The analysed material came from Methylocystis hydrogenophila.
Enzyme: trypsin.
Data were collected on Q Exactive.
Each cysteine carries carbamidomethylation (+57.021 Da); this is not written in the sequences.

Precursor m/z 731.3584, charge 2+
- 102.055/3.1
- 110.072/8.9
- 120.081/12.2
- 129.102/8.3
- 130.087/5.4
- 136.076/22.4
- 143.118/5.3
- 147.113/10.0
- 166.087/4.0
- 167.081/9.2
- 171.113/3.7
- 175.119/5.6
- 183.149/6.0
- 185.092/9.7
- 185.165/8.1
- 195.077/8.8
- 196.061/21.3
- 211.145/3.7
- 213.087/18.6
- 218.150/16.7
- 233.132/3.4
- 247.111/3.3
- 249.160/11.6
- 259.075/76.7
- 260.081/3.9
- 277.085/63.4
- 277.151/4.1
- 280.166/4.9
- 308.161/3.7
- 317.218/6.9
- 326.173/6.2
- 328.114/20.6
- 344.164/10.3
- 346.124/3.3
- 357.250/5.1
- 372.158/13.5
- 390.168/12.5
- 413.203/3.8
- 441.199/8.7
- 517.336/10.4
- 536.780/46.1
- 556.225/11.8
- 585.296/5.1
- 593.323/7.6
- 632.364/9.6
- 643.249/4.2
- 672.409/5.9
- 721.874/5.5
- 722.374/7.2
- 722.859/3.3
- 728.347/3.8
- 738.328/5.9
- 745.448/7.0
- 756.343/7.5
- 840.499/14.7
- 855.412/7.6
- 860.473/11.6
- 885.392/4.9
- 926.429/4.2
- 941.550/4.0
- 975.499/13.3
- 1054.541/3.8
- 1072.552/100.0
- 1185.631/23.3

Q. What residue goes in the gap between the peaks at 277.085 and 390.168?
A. The peaks are 113.083 apart, matching leucine or isoleucine (L/I) with residue mass 113.084.

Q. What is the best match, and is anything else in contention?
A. EM[Oxidation]LPDDIDSLVAK (confidence 0.99)

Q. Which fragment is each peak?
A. 102.055 is a1; 129.102 is y1-18; 130.087 is y1-17; 143.118 is internal-VA-28; 147.113 is y1; 171.113 is internal-VA; 183.149 is internal-LP-28; 211.145 is internal-LP; 213.087 is b2-64; 218.150 is y2; 259.075 is b2-18; 277.085 is b2; 317.218 is y3; 326.173 is b3-64; 328.114 is internal-PDD; 372.158 is b3-18; 390.168 is b3; 441.199 is internal-LPDD; 517.336 is y5; 536.780 is y10^2+; 556.225 is internal-PDDID; 593.323 is y11^2+; 632.364 is y6; 745.448 is y7; 860.473 is y8; 975.499 is y9; 1054.541 is y10-18; 1072.552 is y10; 1185.631 is y11

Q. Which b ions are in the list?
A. b2 and b3.

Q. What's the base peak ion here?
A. For m/z 1072.552, the assignment is y10: the last 10 residues (PDDIDSLVAK), charge 1+.